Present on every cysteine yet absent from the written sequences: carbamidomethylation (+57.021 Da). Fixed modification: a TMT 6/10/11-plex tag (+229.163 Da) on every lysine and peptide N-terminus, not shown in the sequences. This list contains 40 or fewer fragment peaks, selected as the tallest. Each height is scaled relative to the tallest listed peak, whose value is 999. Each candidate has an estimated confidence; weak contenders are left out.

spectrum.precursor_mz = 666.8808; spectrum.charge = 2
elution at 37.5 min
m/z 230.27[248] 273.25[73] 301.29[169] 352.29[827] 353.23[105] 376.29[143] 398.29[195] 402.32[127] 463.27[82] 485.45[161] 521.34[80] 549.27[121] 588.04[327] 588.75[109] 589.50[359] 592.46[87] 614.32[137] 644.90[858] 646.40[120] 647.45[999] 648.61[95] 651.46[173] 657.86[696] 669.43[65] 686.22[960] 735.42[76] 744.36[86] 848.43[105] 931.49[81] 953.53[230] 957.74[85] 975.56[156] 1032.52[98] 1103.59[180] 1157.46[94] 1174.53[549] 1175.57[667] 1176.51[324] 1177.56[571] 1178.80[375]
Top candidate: ATFDAISK, carrying a sodium ion in place of a proton (+21.982 Da) at an undetermined site
How sure: 0.90
Alternative assignments: -
Neutral mass: 1331.747 Da
Fragment assignments: 273.25 a1, 301.29 b1, 376.29 y1, 402.32 b2, 463.27 y2, 521.34 a3, 549.27 b3, 647.45 y4, 648.61 y4 iso1, 657.86 precursor-H2O(2+), 669.43 b4-NH3, 686.22 b4, 931.49 y6, 957.74 b7, 1032.52 y7

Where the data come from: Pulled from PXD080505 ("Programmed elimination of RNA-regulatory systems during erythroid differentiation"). The study covers Homo sapiens and Mus musculus. Experimental condition: material: sorted blood reticulocytes; method: TMT multiplexed, SPS-MS3 with FAIMS; fraction: BPRP fraction 10. The enzyme used for digestion was trypsin. Precursors were fragmented using CID. Low-resolution MS/MS; allow 0.5 m/z on fragment masses.